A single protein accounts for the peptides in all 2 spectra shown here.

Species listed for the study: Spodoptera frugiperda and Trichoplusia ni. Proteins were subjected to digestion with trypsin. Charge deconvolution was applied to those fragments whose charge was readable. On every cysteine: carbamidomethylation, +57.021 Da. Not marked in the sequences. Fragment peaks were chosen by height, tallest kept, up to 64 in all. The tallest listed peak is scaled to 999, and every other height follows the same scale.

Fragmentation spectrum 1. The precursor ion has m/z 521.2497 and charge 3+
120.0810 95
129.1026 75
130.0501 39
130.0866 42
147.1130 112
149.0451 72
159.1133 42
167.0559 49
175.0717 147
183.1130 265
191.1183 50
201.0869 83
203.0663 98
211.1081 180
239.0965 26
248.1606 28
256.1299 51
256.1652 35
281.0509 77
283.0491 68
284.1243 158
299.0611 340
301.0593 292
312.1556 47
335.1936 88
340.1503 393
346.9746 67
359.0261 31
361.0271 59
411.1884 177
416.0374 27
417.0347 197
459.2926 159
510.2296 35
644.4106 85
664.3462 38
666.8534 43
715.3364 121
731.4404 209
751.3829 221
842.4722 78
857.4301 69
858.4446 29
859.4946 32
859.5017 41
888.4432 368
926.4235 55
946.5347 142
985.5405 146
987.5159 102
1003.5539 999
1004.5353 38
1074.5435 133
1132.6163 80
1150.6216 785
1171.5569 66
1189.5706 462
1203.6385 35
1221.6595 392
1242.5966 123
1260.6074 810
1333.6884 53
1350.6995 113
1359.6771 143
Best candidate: DSVAN(+0.98)SVHSTLDSTK
Chance of being right: 0.99
Could also be: -
Fragment ions:
m/z 147.1130: y1
m/z 248.1606: y2
m/z 335.1936: y3
m/z 664.3462: y6
m/z 751.3829: y7
m/z 888.4432: y8
m/z 987.5159: y9
m/z 1074.5435: y10
m/z 1189.5706: y11
m/z 1260.6074: y12
m/z 1359.6771: y13
m/z 203.0663: b2
m/z 129.1026: y1-H2O
m/z 130.0866: y1-NH3
m/z 1171.5569: y11-H2O
m/z 1242.5966: y12-H2O
m/z 284.1243: b3-H2O
m/z 175.0717: a2

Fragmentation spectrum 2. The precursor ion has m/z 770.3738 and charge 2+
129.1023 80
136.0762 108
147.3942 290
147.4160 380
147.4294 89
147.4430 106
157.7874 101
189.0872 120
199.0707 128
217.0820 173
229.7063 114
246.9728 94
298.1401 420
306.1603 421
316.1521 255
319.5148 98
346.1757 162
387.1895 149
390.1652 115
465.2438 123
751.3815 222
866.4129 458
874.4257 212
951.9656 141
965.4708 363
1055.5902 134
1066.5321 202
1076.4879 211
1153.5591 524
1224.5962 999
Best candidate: DTVASTVN(+0.98)STVESTK
Chance of being right: 0.98
Could also be: -
Fragment ions:
m/z 751.3815: y7
m/z 866.4129: y8
m/z 965.4708: y9
m/z 1066.5321: y10
m/z 1153.5591: y11
m/z 1224.5962: y12
m/z 217.0820: b2
m/z 316.1521: b3
m/z 387.1895: b4
m/z 129.1023: y1-H2O
m/z 199.0707: b2-H2O
m/z 298.1401: b3-H2O
m/z 189.0872: a2

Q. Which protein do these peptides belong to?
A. Perilipin-4-like isoform X1 (LOC113502218, A0A7E5WFK9, Trichoplusia ni).

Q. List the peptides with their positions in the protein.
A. DTVASTVNSTVESTK (167-181), DSVANSVHSTLDSTK (902-916).

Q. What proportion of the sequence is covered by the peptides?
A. In residues: 30 of 1115, or 3%.